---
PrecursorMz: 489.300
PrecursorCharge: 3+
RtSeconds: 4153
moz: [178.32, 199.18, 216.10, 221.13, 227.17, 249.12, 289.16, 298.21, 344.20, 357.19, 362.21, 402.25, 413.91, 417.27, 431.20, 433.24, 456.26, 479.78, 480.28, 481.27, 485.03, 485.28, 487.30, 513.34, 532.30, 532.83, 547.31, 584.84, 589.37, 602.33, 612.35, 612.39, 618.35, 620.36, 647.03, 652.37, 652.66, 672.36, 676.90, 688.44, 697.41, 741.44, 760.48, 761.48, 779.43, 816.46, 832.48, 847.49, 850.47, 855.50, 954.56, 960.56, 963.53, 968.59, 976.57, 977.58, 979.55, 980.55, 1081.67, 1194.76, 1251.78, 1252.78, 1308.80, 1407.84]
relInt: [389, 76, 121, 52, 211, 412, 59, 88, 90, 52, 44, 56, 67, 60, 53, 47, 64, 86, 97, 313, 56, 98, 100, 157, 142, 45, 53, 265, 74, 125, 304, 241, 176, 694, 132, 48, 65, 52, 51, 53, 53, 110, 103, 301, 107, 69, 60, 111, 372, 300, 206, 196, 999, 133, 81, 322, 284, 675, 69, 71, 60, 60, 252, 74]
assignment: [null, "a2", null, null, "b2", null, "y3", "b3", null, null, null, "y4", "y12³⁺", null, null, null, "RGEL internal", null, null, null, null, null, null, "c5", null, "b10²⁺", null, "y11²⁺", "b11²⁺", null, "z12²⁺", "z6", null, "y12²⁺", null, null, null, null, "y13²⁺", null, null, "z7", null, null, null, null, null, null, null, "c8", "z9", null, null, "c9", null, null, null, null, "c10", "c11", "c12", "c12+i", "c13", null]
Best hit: LLAPTRGELLIGGR, 0.99
Elemental formula: C65H116N20O18
Matched intensity: 36%
Bonds covered: 11 of 13
Neutral mass: 1464.878 Da
Residues the ladder does not order: P4-T5, R6-G7

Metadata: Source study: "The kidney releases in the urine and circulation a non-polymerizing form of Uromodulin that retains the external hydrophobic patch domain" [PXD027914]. Experimental condition: organism: Homo sapiens; method: Orbitrap Fusion Lumos, trypsin digest, EThcD. Digestion: trypsin. Fragmentation mode: EThcD.